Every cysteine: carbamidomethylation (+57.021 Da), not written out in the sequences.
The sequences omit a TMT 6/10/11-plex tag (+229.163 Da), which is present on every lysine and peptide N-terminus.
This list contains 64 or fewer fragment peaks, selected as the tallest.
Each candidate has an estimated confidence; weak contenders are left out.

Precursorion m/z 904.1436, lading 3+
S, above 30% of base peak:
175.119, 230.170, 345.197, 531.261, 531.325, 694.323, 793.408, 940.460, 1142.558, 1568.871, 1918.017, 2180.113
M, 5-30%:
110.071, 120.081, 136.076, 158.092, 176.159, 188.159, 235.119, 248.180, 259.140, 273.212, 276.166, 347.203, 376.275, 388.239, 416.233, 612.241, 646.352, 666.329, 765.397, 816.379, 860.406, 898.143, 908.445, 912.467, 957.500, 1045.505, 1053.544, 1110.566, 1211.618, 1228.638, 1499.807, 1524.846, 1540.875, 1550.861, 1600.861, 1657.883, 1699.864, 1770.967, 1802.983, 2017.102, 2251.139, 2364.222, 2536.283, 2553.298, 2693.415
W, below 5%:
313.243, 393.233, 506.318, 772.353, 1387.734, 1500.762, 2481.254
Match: DADYVFLGTKPHDFDALATR
Estimated confidence: 99%
Mods: only the fixed ones; Error: -2.9 ppm; Explained intensity: 78%; Backbone bonds with an ion: 18 of 19; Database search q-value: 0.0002; Species: Staphylococcus aureus; Measured neutral mass: 2709.409 Da
Identified fragments: y1 (175.119), y2 (276.166), y3 (347.203), y5 (531.325), y6 (646.352), y8 (908.445), y9 (1045.505), y10 (1142.558), y11 (1499.807), y12 (1600.861), y13 (1657.883), y14 (1770.967), y16 (2017.102), b1 (345.197), b2 (416.233), b3 (531.261), b4 (694.323), b6 (940.460), b7 (1053.544), b8 (1110.566), b9 (1211.618), b10 (1568.871), b12 (1802.983), b13 (1918.017), b15 (2180.113), b16 (2251.139), b17 (2364.222), y1-NH3 (158.092), y2-NH3 (259.140), b10-H2O (1550.861), a2 (388.239), a4 (666.329), a6 (912.467), a10 (1540.875), precursor-H2O³⁺ (898.143), PH internal (235.119), PHDFD internal (612.241), imm H (110.071), imm F (120.081), imm Y (136.076), whole tag (230.170)

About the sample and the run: The sample analysed here came from Staphylococcus aureus. Sample details: tmt mix: ticagrelor doses and temperatures (2D thermal proteome profiling). Enzymatic digestion was performed using trypsin. Data acquired on Q Exactive.